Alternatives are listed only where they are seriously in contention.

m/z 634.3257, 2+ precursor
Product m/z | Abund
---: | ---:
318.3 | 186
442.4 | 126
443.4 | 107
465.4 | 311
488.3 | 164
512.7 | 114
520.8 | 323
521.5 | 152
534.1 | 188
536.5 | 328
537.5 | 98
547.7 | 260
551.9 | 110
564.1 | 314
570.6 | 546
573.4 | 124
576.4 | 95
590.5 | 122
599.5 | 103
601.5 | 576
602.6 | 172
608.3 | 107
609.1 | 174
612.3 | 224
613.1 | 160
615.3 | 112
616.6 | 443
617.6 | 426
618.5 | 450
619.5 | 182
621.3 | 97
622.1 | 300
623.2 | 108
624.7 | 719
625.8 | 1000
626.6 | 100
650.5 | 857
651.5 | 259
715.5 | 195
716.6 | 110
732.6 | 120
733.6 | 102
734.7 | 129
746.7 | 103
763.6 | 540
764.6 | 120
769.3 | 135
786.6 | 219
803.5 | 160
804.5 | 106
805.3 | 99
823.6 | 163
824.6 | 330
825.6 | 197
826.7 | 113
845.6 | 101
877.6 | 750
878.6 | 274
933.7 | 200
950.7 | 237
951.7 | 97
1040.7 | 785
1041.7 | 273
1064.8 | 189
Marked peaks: 625.8: p-18^2+, 650.5: y6, 1040.7: y9, 877.6: y8, 601.5: b6-17, 570.6: y10^2+, 763.6: y7, 618.5: b6, 536.5: y5, 520.8: y9^2+, 465.4: y4, 878.6: y8 iso1, 1041.7: y9 iso1, 651.5: y6 iso1, 950.7: b9, 786.6: b8-17, 715.5: b7-17, 1064.8: b10, 318.3: y3, 619.5: b6 iso1, 602.6: b6-17 iso1, 803.5: b8, 732.6: b7, 764.6: y7 iso1, 716.6: b7-17 iso1, 804.5: b8 iso1, 537.5: y5 iso1, 951.7: b9 iso1
ID: GAVYNLNAFNGK
How sure: high
Elemental formula: C57H86N16O17
Calculated mass: 1266.6357 Da
Precursor mass error: +0.9 ppm
Bonds covered: 9 of 11
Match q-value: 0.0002
Neutral mass: 1266.637 Da
Order not fixed by the main ion series: G1-A2, G11-K12

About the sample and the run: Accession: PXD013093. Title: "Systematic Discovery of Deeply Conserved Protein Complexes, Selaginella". Species: Selaginella moellendorffii. Sample details: run type: fraction series; material: green tissue; extract: native protein extract, size exclusion chromatography; fraction: SEC fraction 23. Protease for the digest: trypsin. Instrument for these spectra: Orbitrap Fusion Lumos. Fragment masses are of low resolution, good to about 0.5 m/z.